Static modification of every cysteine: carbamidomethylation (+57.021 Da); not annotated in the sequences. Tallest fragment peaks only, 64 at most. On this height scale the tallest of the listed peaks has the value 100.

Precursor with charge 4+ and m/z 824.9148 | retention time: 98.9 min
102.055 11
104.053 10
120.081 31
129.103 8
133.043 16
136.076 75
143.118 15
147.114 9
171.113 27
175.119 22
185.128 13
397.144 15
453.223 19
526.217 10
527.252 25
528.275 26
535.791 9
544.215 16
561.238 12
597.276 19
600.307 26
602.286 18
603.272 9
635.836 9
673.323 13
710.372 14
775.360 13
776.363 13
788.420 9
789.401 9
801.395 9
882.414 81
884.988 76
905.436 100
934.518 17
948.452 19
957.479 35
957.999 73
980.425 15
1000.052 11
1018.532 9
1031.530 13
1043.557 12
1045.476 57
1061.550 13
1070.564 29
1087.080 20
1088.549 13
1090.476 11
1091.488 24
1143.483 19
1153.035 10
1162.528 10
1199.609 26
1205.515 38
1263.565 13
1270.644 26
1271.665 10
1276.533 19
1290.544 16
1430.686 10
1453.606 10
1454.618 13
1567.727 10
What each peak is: [(147.114, "y1"), (884.988, "y16^2"), (934.518, "y17^2"), (1000.052, "y18^2"), (1043.557, "y19^2"), (1087.080, "y20^2"), (171.113, "b2"), (528.275, "b6"), (882.414, "b10"), (129.103, "y1-18"), (1199.609, "y23-17^2"), (143.118, "a2"), (102.055, "imm E"), (104.053, "imm M")]
Possible identities: {"VAAQSAPADANGASSMVPLDEGELDKLKVEVGK": "90%"}
PTMs: none
Elemental formula: C140H234N38O51S
Theoretical neutral mass: 3295.6606 Da
Error: -9.2 ppm
Backbone bonds with an ion: 9 of 32
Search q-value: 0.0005
From protein: LysM domain-containing protein (RL1535, Q1MJ30)
Protein positions: 453-485
Observed mass: 3295.630 Da
Residues whose order the peaks leave open: V1-A2, A3-A6, P7-A10, N11-A13, P18-G32
Probable co-eluting peptide: VAEAFRDPALEACYGDLCYVR, charge 3, m/z 825.72; its peaks: y1 175.119, b9 957.479, y8 1045.476, b10 1070.564, b12 1270.644

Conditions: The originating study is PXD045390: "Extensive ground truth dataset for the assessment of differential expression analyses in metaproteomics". The protease used was trypsin. The fragmentation method was HCD, and the measurements were made on Orbitrap Exploris 480.